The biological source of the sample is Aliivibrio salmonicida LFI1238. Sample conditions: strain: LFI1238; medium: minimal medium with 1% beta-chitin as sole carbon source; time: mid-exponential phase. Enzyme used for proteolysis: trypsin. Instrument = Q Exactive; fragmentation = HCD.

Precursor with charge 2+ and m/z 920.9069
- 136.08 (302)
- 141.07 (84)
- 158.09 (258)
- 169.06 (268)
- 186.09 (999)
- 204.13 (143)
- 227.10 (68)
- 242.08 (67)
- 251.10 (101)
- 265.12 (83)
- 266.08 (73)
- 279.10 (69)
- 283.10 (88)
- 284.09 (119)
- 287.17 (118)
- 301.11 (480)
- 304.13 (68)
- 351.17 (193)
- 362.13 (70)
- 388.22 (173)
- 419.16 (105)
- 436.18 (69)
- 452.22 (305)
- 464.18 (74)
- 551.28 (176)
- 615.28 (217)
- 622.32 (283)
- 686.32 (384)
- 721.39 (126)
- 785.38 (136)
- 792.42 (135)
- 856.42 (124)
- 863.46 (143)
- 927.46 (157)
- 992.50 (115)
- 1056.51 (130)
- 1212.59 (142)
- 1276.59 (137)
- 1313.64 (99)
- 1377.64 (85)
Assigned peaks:
204.13  y2 +GK
351.17  y3 +M(ox)
452.22  y4 +T
615.28  y5 +Y
686.32  y6 +A
785.38  y7 +V
856.42  y8 +A
927.46  y9 +A
1056.51  y10 +E
1276.59  y12 +GY
1377.64  y13 +T
186.09  b2 +NA
301.11  b3 +D
464.18  b4 +Y
287.17  y3-CH4SO
388.22  y4-CH4SO
551.28  y5-CH4SO
622.32  y6-CH4SO
721.39  y7-CH4SO
792.42  y8-CH4SO
863.46  y9-CH4SO
992.50  y10-CH4SO
1212.59  y12-CH4SO
1313.64  y13-CH4SO
169.06  b2-NH3
283.10  b3-H2O
284.09  b3-NH3
158.09  a2
436.18  a4
251.10  int DY-CO
265.12  int YT
279.10  int DY
136.08  Imm-Y
Putative IDs:
1. NADYTGYEAAVAYTM(ox)GK	0.99
PTMs: oxidation on M15; Matched intensity: 92%; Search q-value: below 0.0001; Protein match: Major outer membrane protein OmpU (ompU, B6END2); Organism: Aliivibrio salmonicida